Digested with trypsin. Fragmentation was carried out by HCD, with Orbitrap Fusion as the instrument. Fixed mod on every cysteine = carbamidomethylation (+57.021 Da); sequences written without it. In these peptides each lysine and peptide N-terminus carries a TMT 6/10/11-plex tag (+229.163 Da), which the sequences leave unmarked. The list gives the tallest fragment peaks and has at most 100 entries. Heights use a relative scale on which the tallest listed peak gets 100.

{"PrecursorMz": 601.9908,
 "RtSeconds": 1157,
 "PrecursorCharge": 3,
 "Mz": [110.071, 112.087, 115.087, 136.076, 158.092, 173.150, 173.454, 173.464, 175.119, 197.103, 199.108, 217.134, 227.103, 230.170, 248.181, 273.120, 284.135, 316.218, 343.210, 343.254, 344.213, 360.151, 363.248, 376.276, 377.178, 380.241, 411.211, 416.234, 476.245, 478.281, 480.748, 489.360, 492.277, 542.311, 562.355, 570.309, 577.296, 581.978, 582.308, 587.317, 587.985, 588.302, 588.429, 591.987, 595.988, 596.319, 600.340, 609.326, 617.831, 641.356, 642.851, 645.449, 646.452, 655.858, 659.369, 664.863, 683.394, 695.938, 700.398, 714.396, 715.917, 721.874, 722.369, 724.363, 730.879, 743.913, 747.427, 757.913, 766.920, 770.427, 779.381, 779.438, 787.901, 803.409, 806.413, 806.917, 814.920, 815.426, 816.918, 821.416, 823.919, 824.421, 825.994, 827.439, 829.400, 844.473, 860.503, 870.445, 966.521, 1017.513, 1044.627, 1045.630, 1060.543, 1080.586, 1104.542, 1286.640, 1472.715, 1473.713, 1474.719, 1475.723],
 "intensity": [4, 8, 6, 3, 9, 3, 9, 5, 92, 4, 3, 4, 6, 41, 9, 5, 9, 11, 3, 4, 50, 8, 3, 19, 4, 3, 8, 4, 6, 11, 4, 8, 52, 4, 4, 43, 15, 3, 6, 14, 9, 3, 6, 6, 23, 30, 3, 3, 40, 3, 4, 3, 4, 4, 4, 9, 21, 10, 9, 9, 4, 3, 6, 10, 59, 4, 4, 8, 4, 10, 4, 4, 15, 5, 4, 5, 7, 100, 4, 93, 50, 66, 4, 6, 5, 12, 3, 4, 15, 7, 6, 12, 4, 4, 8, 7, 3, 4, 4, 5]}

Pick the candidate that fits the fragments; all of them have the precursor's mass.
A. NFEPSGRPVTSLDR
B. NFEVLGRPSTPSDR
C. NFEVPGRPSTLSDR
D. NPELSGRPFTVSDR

D - NPELSGRPFTVSDR.

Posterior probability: 99%
Fragment assignments:
- 112.087: Imm-R-NH3
- 158.092: y1-NH3
- 175.119: y1
- 199.108: PE-CO internal
- 227.103: PE internal
- 230.170: tag ion
- 273.120: y2-NH3
- 316.218: a1
- 344.213: b1
- 360.151: y3-NH3
- 377.178: y3
- 411.211: y7 2+
- 476.245: y4
- 480.748: y8-NH3 2+
- 492.277: b7 2+
- 542.311: a3
- 570.309: b3
- 577.296: y5
- 595.988: precursor-H2O 3+
- 596.319: precursor-NH3 3+
- 617.831: y11 2+
- 655.858: b10-H2O 2+
- 664.863: b10 2+
- 683.394: b4
- 714.396: b11 2+
- 721.874: y13-H2O 2+
- 722.369: y13-NH3 2+
- 724.363: y6
- 730.879: y13 2+
- 757.913: b12 2+
- 770.427: b5
- 803.409: y7-H2O
- 806.413: b13-H2O 2+
- 806.917: b13-NH3 2+
- 815.426: b13 2+
- 821.416: y7
- 827.439: b6
- 966.521: b7-NH3
- 1017.513: y9-NH3
- 1104.542: y10-NH3